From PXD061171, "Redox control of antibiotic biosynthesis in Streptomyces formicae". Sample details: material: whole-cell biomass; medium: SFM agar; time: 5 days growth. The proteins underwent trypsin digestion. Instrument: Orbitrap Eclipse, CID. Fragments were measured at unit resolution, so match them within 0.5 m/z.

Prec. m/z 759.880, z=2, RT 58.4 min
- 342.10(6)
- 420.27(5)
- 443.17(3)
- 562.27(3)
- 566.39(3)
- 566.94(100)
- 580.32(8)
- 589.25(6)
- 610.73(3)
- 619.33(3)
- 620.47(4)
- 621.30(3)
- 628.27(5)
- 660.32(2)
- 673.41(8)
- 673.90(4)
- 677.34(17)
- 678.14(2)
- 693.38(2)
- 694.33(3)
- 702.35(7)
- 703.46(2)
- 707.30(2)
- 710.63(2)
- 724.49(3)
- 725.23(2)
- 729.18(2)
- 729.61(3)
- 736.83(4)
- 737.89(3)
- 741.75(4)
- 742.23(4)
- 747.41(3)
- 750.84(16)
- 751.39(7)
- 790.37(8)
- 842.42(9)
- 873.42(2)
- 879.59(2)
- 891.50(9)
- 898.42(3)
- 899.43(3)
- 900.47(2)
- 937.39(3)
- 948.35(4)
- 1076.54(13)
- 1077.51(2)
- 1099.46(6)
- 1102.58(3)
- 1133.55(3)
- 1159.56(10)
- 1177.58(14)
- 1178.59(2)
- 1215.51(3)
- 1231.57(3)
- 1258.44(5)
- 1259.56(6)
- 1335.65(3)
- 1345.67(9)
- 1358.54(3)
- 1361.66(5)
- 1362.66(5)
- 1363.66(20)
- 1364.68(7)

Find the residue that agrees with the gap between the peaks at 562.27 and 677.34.
gap=115.07; residue=aspartate (D); residue mass=115.03

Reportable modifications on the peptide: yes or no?
Yes - a TMTpro tag on the N-terminus.

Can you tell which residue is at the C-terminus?
Histidine [H].

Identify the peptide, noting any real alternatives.
[TMTpro]-DAADITGQTWH 99%

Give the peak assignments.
{"342.10": "y2", "420.27": "b1", "443.17": "y3", "562.27": "b3", "628.27": "y5", "677.34": "b4", "678.14": "b4 isotope", "750.84": "p-H2O++", "790.37": "b5", "842.42": "y7", "873.42": "b6-H2O", "891.50": "b6", "1076.54": "b8", "1077.51": "b8 isotope", "1099.46": "y10", "1159.56": "b9-H2O", "1177.58": "b9", "1178.59": "b9 isotope", "1335.65": "a10", "1345.67": "b10-H2O", "1363.66": "b10", "1364.68": "b10 isotope"}

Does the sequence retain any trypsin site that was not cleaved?
Count: 0.

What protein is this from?
3-oxoacyl-[acyl-carrier protein] reductase (KY5_0707, A0A291Q2K7), residues 242 to 252.

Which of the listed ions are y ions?
y2, y3, y5, y7 and y10.